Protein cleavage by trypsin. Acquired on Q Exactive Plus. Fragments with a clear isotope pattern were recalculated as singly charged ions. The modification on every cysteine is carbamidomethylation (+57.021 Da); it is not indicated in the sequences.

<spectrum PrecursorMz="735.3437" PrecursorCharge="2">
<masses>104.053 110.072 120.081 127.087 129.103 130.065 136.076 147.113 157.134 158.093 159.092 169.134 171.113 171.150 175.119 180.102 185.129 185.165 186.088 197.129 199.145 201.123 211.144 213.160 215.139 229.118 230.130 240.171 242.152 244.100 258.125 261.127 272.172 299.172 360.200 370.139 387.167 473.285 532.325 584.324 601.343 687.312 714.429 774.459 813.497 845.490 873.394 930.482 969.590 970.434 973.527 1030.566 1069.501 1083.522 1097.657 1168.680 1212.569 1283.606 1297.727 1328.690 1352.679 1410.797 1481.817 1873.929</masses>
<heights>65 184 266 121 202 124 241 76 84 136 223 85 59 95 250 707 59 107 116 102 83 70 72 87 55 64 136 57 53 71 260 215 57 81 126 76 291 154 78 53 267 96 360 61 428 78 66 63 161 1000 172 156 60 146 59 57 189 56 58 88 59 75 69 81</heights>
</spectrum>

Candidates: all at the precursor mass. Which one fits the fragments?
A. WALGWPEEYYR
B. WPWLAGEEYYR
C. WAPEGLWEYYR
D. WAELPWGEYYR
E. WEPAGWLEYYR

Result: D, WAELPWGEYYR. Matched b and y ion counts: 4 for A, 2 for B, 4 for C, 9 for D and 2 for E.

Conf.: high
What each peak is: Y immonium (136.076) | y1-NH3 (158.093) | W immonium (159.092) | y1 (175.119) | a2 (230.130) | b2 (258.125) | b3 (387.167) | y5 (687.312) | y6 (873.394) | y7 (970.434) | y8 (1083.522) | y9 (1212.569) | y10 (1283.606)